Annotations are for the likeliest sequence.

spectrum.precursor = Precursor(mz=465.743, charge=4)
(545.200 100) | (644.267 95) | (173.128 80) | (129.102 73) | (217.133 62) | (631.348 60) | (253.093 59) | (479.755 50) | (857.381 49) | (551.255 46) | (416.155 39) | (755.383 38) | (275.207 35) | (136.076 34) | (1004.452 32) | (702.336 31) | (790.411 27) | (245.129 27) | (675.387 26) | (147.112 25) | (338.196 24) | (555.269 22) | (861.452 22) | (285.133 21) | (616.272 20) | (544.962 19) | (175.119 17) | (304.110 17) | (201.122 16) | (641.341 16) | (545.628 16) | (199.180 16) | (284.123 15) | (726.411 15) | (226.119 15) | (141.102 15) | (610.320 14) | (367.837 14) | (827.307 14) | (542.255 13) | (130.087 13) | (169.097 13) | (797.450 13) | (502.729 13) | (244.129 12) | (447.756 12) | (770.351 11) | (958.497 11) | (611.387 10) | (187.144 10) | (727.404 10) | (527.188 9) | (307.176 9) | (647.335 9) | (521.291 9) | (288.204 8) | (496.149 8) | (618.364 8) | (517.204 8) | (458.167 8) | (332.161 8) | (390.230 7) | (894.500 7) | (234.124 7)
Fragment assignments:
y1-H2O	129.102
y1-NH3	130.087
y1	147.112
a2	173.128
b2	201.122
b4-H2O++	234.124
y2	275.207
internal-PAD	284.123
y6++	338.196
y9-CH4SO++	447.756
y9++	479.755
y6-CH4SO	611.387
y5	618.364
b6	641.341
y6	675.387
y7-CH4SO	726.411
b7	755.383
y7	790.411
y8-CH4SO	797.450
y8	861.452
y9-CH4SO	894.500
y9	958.497
Shortlist:
1. SIFHGVNFPADGPVM[+15.9949]KK (99%)
Calculated monoisotopic mass: 1858.9400 Da | Bond coverage: 10 of 16 | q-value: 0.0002 | Measured neutral mass: 1858.943 Da | Residues the ladder does not order: S1-I2, F3-V6, P13-M15
Probably co-isolated: DHYEVIPFSC[+57.0215]GYDKK/4 at m/z 465.22, with b2 253.093, b3 416.155, b4 545.200, y5 610.320, b5 644.267, y6 770.351, y7 857.381, y8 1004.452

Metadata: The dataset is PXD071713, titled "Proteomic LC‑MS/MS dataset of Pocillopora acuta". Sample source (organism): Pocillopora acuta. Conditions of this sample: material: whole larvae (pool of 10); time: planula larva. Peptides were produced with trypsin as the protease. The peptide ions were fragmented by HCD; the mass spectrometer was Q Exactive HF.